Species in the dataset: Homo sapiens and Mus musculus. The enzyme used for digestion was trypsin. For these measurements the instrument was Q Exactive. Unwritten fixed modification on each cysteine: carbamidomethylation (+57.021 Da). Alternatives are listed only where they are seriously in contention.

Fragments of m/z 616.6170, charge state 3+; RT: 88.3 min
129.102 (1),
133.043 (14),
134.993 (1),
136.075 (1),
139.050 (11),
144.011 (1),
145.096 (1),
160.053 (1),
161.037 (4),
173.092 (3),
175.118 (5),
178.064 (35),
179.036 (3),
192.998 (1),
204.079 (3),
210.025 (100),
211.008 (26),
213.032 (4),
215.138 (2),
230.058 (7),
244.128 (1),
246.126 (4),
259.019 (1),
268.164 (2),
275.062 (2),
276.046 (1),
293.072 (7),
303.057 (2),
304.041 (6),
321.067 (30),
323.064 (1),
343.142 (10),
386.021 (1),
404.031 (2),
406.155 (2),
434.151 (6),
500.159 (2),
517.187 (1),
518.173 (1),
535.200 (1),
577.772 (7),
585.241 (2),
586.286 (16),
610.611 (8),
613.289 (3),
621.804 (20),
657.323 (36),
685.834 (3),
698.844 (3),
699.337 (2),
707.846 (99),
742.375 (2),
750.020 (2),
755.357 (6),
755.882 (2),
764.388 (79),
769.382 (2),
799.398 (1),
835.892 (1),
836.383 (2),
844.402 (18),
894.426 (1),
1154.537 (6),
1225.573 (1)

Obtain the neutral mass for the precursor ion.
Multiplying (m/z − 1.00728) by 3 gives a neutral mass of 1846.829 Da.

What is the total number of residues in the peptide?
Number of residues: 15.

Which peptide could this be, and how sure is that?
{"CCITAAPYRGISCYR": "firm"}

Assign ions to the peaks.
175.12 = y1, 585.24 = y4, 586.29 = y9++, 621.80 = y10++, 657.32 = y11++, 707.85 = y12++, 764.39 = y13++, 844.40 = y14++, 321.07 = b2, 434.15 = b3, 535.20 = b4, 894.43 = y7-NH3, 1154.54 = y9-NH3, 577.77 = y9-NH3++, 1225.57 = y10-NH3, 613.29 = y10-NH3++, 698.84 = y12-H2O++, 699.34 = y12-NH3++, 835.89 = y14-NH3++, 303.06 = b2-H2O, 517.19 = b4-H2O, 133.04 = a1, 293.07 = a2, 406.16 = a3, 610.61 = prec-H2O+++, 145.10 = internal-TA-CO, 173.09 = internal-TA, 215.14 = internal-IT, 244.13 = internal-TAA, 136.08 = Imm-Y